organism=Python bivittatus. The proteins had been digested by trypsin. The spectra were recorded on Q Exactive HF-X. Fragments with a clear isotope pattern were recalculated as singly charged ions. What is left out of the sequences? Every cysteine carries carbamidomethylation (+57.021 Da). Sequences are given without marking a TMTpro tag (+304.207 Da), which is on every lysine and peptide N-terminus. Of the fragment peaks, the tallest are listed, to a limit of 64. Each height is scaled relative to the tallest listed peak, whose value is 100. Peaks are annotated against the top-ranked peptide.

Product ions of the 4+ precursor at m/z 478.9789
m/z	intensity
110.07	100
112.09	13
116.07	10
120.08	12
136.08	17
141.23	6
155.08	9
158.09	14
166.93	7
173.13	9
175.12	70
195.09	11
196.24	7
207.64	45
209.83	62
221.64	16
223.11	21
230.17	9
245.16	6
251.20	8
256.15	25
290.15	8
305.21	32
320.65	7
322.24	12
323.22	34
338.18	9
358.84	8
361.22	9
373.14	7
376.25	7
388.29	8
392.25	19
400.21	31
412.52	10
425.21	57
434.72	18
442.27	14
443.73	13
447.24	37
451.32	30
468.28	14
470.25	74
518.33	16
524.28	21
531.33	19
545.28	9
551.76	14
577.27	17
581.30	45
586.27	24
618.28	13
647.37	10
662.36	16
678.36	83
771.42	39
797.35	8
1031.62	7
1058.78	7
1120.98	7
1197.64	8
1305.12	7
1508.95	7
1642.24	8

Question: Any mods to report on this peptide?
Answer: Yes: oxidation on M6.

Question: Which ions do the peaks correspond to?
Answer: 175.12 (y1), 338.18 (y2), 425.21 (y3), 524.28 (y4), 581.30 (y5), 678.36 (y6), 468.28 (b1), 662.36 (b3), 400.21 (b4^2), 443.73 (b5^2), 618.28 (b8^2), 412.52 (b8^3), 158.09 (y1-NH3), 434.72 (b5-H2O^2), 551.76 (b7-H2O^2), 155.08 (internal PG), 195.09 (internal HG), 110.07 (imm H), 112.09 (imm R-NH3), 136.08 (imm Y), 305.21 (intact tag)

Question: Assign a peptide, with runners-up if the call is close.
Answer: YHGHSM[Oxidation]SDPGVSYR
Match confidence: high, 99%

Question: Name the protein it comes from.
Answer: Pyruvate dehydrogenase E1 component subunit alpha (PDHA1, A0A9F5N4L9), residues 234 to 247.